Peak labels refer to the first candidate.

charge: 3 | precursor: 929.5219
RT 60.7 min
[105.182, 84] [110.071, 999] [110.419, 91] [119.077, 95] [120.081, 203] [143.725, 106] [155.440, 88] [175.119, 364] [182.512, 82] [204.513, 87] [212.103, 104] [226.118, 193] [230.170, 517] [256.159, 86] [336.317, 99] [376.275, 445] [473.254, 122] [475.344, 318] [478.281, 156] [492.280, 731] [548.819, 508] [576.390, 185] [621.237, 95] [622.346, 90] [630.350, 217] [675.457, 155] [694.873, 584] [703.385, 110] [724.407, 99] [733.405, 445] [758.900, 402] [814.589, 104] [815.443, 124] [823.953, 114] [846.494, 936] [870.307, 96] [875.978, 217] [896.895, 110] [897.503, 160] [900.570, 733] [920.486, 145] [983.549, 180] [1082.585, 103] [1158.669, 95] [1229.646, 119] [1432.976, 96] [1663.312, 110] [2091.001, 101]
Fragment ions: 376.28: y1 +K(tmt), 475.34: y2 +V, 576.39: y3 +T, 675.46: y4 +V, 900.57: y6 +PQ, 473.25: b2 +(tmt)-NE, 733.41: b4 +FI, 846.49: b5 +L, 983.55: b6 +H, 492.28: b6++, 548.82: b7++ +I, 630.35: b8++ +Y, 694.87: b9++ +E, 758.90: b10++ +Q, 815.44: b11++ +L, 226.12: internal-PQ, 110.07: Imm-H, 120.08: Imm-F, 230.17: tag ion
Matches:
#1 (tmt)-NEFILHIYEQLQEPQVTVK(tmt), probability 99%
Formula: C123[13C]8H206N28[15N]2O36
Monoisotopic mass: 2785.5420 Da
Mass error: +0.7 ppm
Intensity explained: 70%
Backbone bonds with an ion: 14 of 18
Protein match: Lymphocyte antigen 9 (Ly9, A0A8I6A5H0)
Location: 145-163
Neutral mass: 2785.544 Da
Order taken from the database: N1-E2, F3-I4, Q12-E13, P14-Q15

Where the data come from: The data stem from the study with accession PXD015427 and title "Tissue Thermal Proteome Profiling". Sampled organism(s): Rattus norvegicus. Protease used: trypsin. Tandem mass spectra were obtained on Q Exactive by means of HCD fragmentation.